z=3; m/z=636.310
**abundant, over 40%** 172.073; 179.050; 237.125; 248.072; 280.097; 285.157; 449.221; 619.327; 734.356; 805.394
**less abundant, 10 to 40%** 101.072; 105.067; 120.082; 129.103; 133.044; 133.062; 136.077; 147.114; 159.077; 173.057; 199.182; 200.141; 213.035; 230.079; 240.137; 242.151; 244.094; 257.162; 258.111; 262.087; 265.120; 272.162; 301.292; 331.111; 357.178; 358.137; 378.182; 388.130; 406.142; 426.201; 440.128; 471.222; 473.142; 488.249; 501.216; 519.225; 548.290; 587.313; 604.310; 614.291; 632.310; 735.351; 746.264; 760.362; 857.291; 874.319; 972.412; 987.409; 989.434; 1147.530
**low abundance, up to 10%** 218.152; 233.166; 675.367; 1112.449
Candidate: SC(cam)SALLQDNIADAVAC(cam)AK, confident
Modified residues: carbamidomethylation on C2 and carbamidomethylation on C16; Matched intensity: 48%; Taxon: Homo sapiens; Neutral mass: 1905.908 Da
Assignments: imm. Q = 101.072, y1-H2O+ = 129.103, imm. C(cam) = 133.044, y1+ = 147.114, y2-H2O+ = 200.141, y2+ = 218.152, internal-AVA = 242.151, b2+ = 248.072, internal-ADA = 258.111, internal-SAL = 272.162, internal-LQD = 357.178, internal-QDN = 358.137, y3+ = 378.182, b4-H2O+ = 388.130, b4+ = 406.142, y4+ = 449.221, internal-LQDN = 471.222, b5-H2O+ = 501.216, b5+ = 519.225, y5+ = 548.290, y6+ = 619.327, b6+ = 632.310, y7+ = 734.356, b7+ = 760.362, y8+ = 805.394, b9-NH3+ = 972.412, b9+ = 989.434

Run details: Organism(s): Homo sapiens. Conditions of this sample: material: explant culture medium; clinical group: normal (Collins grade 0-1); treatment: mechanical injury + TNF-alpha/IL-6/sIL-6R; dose: 60% strain impact; 25 ng/mL TNF-alpha + 50 ng/mL IL-6 + 250 ng/mL sIL-6R; time: pooled medium days 3-21; medium: low-glucose phenol red-free DMEM. The protease here was trypsin. Precursors were fragmented using HCD; instrument: Q Exactive HF-X.